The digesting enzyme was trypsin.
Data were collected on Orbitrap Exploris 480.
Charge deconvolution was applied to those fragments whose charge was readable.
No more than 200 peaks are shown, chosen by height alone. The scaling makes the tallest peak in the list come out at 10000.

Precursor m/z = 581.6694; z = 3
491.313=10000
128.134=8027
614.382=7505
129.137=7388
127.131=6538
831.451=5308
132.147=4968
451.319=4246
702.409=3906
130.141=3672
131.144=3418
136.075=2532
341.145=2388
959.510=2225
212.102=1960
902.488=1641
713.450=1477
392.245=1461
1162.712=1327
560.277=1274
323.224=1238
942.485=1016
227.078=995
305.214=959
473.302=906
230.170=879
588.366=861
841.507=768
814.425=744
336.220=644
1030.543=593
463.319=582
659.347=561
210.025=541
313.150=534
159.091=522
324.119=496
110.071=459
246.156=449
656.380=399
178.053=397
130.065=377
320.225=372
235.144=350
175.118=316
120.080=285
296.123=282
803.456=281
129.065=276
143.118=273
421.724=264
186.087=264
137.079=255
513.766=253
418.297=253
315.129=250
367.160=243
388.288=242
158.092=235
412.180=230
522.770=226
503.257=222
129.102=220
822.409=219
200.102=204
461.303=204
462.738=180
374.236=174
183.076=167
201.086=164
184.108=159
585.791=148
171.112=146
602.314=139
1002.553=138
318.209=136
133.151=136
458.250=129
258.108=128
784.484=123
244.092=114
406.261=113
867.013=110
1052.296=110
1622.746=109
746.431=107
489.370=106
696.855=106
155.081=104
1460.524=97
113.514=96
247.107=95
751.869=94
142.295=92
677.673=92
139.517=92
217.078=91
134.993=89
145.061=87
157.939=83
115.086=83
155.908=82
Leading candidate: [TMTpro]-SVPNEAGAVYK[TMTpro]
Conf.: 99%
Elemental formula: C66[13C]14H129N15[15N]4O23; Monoisotopic mass: 1741.9860 Da; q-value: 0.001
Assigned peaks: 127.131 (reporter) | 128.134 (reporter) | 129.065 (AG internal) | 129.137 (reporter) | 130.141 (reporter) | 131.144 (reporter) | 132.147 (reporter) | 133.151 (reporter) | 136.075 (Y immonium) | 137.079 (Y immonium M+1) | 143.118 (AV-CO internal) | 171.112 (AV internal) | 183.076 (EA-H2O internal) | 184.108 (PN-CO internal) | 200.102 (AGA internal) | 201.086 (EA internal) | 212.102 (PN internal) | 244.092 (NE internal) | 258.108 (EAG internal) | 305.214 (cleaved tag) | 315.129 (NEA internal) | 341.145 (PNE internal) | 392.245 (b1) | 412.180 (PNEA internal) | 451.319 (y1) | 463.319 (a2) | 473.302 (b2-H2O) | 491.313 (b2) | 588.366 (b3) | 614.382 (y2) | 702.409 (b4) | 713.450 (y3) | 784.484 (y4) | 803.456 (a5) | 814.425 (b5-NH3) | 831.451 (b5) | 841.507 (y5) | 902.488 (b6) | 942.485 (b7-NH3) | 959.510 (b7) | 1002.553 (a8) | 1030.543 (b8)